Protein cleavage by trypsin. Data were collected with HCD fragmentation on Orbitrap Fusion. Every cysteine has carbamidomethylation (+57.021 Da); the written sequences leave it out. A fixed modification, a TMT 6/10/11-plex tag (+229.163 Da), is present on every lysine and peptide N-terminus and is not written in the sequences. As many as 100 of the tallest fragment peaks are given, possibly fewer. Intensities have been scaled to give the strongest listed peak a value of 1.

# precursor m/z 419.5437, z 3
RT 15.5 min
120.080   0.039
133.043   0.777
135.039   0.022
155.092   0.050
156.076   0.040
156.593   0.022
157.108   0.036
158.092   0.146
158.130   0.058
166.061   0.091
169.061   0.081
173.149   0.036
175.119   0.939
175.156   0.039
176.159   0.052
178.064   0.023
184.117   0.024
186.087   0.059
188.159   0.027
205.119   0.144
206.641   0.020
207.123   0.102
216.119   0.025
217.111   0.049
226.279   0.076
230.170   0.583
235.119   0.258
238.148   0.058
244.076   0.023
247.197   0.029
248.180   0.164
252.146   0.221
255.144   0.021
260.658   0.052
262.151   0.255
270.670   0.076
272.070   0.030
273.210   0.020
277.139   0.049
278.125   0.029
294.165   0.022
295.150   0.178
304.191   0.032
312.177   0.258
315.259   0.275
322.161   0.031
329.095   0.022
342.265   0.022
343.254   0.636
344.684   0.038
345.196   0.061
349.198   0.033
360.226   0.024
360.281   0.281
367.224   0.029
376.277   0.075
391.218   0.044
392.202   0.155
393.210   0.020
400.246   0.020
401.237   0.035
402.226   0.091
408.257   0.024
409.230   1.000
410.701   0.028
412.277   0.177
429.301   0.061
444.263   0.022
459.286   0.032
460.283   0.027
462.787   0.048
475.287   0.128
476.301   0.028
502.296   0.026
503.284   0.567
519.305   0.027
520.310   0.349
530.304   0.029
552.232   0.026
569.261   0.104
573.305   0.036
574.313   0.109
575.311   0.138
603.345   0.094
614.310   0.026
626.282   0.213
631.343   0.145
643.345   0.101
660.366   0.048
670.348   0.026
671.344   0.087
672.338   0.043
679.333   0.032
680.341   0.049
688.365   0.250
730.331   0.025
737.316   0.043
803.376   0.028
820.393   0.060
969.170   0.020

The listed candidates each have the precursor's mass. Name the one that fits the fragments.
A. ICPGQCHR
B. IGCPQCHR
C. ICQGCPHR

C
Counting the matched b and y ions gives 5 for A, 4 for B and 11 for C.

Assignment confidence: firm
What each peak is:
  409.230 y3
  175.119 y1
  133.043 C(cam) immonium
  343.254 b1
  230.170 intact tag
  503.284 b2
  315.259 a1
  312.177 y2
  235.119 int PH
  688.365 b4
  626.282 y5
  295.150 y2-NH3
  392.202 y3-NH3
  158.092 y1-NH3
  631.343 b3
  205.119 y3²⁺
  475.287 a2
  569.261 y4
  207.123 int PH-CO
  603.345 a3
  671.344 b4-NH3
  186.087 int QG
  660.366 a4
  391.218 y3-H2O
  737.316 y6-NH3
  157.108 y1-H2O
  670.348 b4-H2O
  552.232 y4-NH3
  614.310 b3-NH3
  156.593 y2²⁺
  294.165 y2-H2O